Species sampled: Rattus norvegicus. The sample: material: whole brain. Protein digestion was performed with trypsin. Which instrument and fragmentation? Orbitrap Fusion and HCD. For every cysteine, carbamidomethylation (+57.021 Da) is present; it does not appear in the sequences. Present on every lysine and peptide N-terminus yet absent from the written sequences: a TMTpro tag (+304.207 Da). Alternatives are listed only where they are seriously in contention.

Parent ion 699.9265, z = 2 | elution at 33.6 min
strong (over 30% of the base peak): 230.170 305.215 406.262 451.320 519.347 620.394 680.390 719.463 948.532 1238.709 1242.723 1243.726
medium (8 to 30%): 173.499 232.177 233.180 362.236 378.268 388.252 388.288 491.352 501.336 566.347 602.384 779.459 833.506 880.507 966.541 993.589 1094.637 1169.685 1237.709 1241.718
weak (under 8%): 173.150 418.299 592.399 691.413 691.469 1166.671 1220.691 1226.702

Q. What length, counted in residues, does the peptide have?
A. 7 amino acid residues.

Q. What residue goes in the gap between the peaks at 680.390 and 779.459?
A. Subtraction gives 99.069, which matches the residue mass of valine (V) (99.068).

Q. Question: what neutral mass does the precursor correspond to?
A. 1397.838 Da, the result of (m/z minus 1.00728) times 2.

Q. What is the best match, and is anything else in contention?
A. TITVNDK, 99%

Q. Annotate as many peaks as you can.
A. 451.320 (y1); 566.347 (y2); 680.390 (y3); 779.459 (y4); 880.507 (y5); 993.589 (y6); 406.262 (b1); 519.347 (b2); 620.394 (b3); 719.463 (b4); 833.506 (b5); 948.532 (b6); 501.336 (b2-H2O); 602.384 (b3-H2O); 378.268 (a1); 491.352 (a2); 592.399 (a3); 691.469 (a4); 691.413 (prec-NH3(2+)); 305.215 (tag ion)

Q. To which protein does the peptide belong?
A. Unconventional myosin-IXb (Myo9b, Q63358), residues 458 to 464.

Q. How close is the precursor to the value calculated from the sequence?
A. Error in ppm: +0.7 (calculated m/z 699.9260).

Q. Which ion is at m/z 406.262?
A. m/z 406.262 is identified as b1, representing the first residue (T), charge 1+.

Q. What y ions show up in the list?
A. y1, y2, y3, y4, y5 and y6.